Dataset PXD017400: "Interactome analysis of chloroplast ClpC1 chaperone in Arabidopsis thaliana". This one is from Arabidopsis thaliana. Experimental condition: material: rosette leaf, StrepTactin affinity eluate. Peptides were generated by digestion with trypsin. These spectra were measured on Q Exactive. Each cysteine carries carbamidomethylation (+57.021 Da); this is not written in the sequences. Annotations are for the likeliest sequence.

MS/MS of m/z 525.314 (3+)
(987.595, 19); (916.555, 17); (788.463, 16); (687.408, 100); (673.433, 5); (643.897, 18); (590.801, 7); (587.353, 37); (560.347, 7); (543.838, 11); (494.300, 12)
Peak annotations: 560.35 = y5; 673.43 = y6 +I; 788.46 = y7 +D; 916.56 = y8 +K; 987.60 = y9 +A; 494.30 = y9²⁺; 543.84 = y10²⁺ +V; 587.35 = y11²⁺ +S; 643.90 = y12²⁺ +L; 687.41 = y13²⁺ +S
First choice: SISLSVAKDISKVAR - 99%
PTMs: none
Formula: C68H124N20O22
Calculated mass: 1572.9199 Da
Matched intensity: 97%
Cleavages seen: 9 of 14
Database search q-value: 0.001
Order not fixed by the main ion series: S1-I2, S11-R15